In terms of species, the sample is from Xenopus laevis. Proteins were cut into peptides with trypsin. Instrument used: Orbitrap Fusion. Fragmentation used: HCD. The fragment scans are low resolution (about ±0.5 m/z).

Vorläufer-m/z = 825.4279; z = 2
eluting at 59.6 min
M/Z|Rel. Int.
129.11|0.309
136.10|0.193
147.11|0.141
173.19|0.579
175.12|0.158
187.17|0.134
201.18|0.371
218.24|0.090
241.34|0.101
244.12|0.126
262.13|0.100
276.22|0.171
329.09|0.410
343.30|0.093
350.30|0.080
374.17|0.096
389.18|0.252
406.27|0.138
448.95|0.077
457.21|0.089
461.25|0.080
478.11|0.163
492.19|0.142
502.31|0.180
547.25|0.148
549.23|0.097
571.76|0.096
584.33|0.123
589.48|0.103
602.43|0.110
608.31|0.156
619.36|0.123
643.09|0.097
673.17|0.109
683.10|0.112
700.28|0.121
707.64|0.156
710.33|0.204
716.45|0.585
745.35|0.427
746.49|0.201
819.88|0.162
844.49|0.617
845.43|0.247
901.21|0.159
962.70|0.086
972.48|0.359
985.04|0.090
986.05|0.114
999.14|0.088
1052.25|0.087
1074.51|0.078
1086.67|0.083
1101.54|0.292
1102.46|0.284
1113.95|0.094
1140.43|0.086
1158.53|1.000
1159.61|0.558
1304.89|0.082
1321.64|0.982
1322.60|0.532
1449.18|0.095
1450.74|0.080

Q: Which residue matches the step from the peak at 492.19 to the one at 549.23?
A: It works out to 57.04, which fits glycine (G) (residue mass 57.02).

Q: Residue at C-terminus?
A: Arginine, symbol R.

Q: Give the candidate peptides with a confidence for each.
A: SLQYGEQVNEILTR
Confidence: high, 99%

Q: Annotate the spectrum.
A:
mz,ion
136.10,Y immonium
173.19,a2
175.12,y1
201.18,b2
276.22,y2
329.09,b3
389.18,y3
492.19,b4
502.31,y4
549.23,b5
716.45,y12-H2O 2+
745.35,y6
746.49,y6 isotope
844.49,y7
845.43,y7 isotope
972.48,y8
1101.54,y9
1158.53,y10
1159.61,y10 isotope
1321.64,y11
1322.60,y11 isotope

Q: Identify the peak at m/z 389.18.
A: The peak at m/z 389.18 is assigned to y3, which represents the last 3 residues (LTR), charge 1+.

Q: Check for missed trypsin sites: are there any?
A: The peptide contains none.

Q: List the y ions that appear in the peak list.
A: y1, y2, y3, y4, y6, y7, y8, y9, y10 and y11.

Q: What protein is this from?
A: DnaJ homolog subfamily C member 13 isoform X1 (dnajc13.S, A0A8J0VMZ4), residues 2173 to 2186; number of other genes with the same peptide: 2.